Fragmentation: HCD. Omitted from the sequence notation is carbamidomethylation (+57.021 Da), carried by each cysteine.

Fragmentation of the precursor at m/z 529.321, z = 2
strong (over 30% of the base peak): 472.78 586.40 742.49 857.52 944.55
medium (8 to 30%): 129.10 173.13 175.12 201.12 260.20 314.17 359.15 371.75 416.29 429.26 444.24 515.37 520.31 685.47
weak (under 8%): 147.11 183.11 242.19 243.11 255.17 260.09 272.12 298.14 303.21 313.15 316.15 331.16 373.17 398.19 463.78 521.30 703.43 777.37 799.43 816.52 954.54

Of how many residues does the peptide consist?
11 residues.

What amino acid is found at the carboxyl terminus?
Glycine, i.e. G.

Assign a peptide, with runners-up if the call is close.
LSDGVAVLKVG
Certainty: 0.90
Could also be: none close

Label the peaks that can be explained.
a2: 173.13
b2-H2O: 183.11
b2: 201.12
b3-H2O: 298.14
y3: 303.21
b3: 316.15
y8++: 371.75
b4: 373.17
y4: 416.29
y9++: 429.26
y10-H2O++: 463.78
y10++: 472.78
y5: 515.37
precursor-H2O++: 520.31
y6: 586.40
y7: 685.47
y8: 742.49
y9: 857.52
y10: 944.55

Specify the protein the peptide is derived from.
60 kDa heat shock protein, mitochondrial (HSPD1, P10809), residues 397 to 407.

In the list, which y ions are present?
y3, y4, y5, y6, y7, y8, y9 and y10.